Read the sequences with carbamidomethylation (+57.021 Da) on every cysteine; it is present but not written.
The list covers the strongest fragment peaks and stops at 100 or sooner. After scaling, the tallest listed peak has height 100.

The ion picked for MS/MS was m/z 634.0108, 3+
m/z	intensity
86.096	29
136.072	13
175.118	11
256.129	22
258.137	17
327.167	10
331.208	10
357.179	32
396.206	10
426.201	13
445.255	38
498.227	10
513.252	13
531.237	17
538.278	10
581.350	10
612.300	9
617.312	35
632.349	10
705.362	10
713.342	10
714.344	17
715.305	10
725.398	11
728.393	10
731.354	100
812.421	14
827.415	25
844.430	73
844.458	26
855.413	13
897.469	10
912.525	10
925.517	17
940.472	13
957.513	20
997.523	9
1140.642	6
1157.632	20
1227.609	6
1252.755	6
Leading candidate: SSVAADVISLLLNGDGGVGR - 0.90
Modifications: none; Calculated monoisotopic mass: 1899.0062 Da; Explained intensity: 67%; Backbone bonds with an ion: 9 of 19; Protein's organism: Homo sapiens
Fragment annotation:
  86.096 imm(L/I)
  175.118 y1
  256.129 b3-H2O
  327.167 b4-H2O
  331.208 y3
  357.179 internal-VAAD
  445.255 y5
  531.237 b6
  612.300 b7-H2O
  617.312 y7
  713.342 y8-H2O
  731.354 y8
  812.421 b9-H2O
  827.415 y9-NH3
  844.430 y9
  925.517 b10-H2O
  940.472 y10-NH3
  957.513 y10
  1157.632 y12

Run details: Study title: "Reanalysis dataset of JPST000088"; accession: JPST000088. Sample origin: Homo sapiens. The digest was prepared with trypsin. Instrument for these spectra: TripleTOF 5600.